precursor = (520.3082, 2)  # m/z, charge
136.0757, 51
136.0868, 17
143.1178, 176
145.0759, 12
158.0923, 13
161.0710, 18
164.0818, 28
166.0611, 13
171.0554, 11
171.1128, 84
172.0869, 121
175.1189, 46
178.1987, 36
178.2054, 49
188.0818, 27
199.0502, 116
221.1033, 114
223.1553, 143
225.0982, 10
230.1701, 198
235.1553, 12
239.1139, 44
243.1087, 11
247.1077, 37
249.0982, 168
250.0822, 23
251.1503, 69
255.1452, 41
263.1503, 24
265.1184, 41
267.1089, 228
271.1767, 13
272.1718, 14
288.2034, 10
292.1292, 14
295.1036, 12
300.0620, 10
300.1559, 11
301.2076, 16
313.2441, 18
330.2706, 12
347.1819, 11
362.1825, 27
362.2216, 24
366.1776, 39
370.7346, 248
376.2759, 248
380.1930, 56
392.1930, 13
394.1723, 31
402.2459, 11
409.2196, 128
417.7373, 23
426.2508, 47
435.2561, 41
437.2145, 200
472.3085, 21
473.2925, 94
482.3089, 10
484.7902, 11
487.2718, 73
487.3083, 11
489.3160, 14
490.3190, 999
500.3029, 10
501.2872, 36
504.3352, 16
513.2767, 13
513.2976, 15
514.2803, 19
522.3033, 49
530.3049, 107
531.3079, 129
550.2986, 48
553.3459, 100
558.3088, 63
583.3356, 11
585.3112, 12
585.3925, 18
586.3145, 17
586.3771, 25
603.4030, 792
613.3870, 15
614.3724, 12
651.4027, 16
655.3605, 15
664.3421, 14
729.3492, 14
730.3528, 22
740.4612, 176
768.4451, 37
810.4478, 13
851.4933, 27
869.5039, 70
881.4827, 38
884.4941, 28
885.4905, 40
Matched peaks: y1 at 175.1189; y2 at 272.1718; y4 at 482.3089; y5 at 553.3459; b1 at 301.2076; b3 at 487.2718; b4 at 558.3088; b5 at 655.3605; b6 at 768.4451; y1-NH3 at 158.0923; y2-NH3 at 255.1452; intact tag at 230.1701
Top hit: (tmt)-AADAPLPR - 0.90
Molecular formula: C43[13C]4H79N12[15N]O13; Calculated mass: 1038.6025 Da; Precursor mass error: -0.6 ppm; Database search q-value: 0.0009; Neutral mass: 1038.602 Da; Order not fixed by the main ion series: A2-D3

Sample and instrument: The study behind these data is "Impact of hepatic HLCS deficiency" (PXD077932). The analysed material came from Mus musculus. Recorded for this sample: run type: fraction series; material: liver; genotype: Hlcs floxed; time: 24 h fasted; tmt mix: eGFP-injected control and iCre-injected Hlcs liver knockout; fraction: 23. The sample was digested using trypsin. Acquisition details: instrument Orbitrap Fusion Lumos, fragmentation HCD.